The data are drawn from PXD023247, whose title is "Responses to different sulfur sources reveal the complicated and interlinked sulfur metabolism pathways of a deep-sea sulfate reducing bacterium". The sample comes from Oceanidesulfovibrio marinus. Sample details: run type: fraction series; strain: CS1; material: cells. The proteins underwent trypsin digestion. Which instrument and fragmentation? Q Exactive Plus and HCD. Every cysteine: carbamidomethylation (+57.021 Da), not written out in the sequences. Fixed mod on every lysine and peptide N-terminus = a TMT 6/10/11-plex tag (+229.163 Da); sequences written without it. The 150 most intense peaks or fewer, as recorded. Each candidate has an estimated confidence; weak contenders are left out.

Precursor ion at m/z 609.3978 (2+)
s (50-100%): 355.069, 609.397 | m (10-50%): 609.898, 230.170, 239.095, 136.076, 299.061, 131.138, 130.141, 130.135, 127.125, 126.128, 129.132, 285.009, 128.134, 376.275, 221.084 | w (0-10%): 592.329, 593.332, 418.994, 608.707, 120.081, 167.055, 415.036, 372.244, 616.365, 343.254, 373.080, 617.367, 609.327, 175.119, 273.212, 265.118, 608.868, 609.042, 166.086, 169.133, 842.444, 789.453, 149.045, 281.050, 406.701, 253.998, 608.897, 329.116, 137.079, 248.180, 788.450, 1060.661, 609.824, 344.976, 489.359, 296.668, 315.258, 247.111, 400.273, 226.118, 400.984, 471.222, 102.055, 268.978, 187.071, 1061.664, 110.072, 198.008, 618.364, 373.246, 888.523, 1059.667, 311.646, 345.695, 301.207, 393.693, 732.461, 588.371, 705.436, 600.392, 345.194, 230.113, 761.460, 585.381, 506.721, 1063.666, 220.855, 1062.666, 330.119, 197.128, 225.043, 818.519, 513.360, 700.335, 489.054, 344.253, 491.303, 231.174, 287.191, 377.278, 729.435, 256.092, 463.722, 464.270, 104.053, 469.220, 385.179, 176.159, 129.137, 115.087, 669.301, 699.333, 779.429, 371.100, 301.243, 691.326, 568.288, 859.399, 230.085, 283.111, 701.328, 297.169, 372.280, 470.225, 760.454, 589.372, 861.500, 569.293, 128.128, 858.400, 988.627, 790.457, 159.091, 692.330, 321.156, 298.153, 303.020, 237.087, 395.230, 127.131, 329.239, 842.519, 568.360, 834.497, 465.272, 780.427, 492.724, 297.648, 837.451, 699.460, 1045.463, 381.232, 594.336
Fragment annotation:
- precursor(2+), 609.397
- precursor(2+) 13C, 609.898
- whole tag, 230.170
- tag reporter, 131.138
- tag reporter, 130.141
- tag reporter, 130.135
- tag reporter, 127.125
- tag reporter, 126.128
- tag reporter, 129.132
- tag reporter, 128.134
- y1, 376.275
- y2, 489.359
- b2, 400.273
- immonium E, 102.055
- y4, 705.436
- b4, 600.392
- y5, 818.519
- b3, 513.360
- whole tag 13C, 231.174
- b1, 287.191
- y1 13C, 377.278
- b5, 729.435
- tag reporter, 129.137
- a2, 372.280
- tag reporter, 128.128
- tag reporter, 127.131
- b6, 842.519
Top candidate: GLLSELK [0.90]
Calculated monoisotopic mass: 1216.7797 Da; Mass error: +1.1 ppm; Bonds covered: 6 of 6; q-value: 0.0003; Residues whose order the peaks leave open: none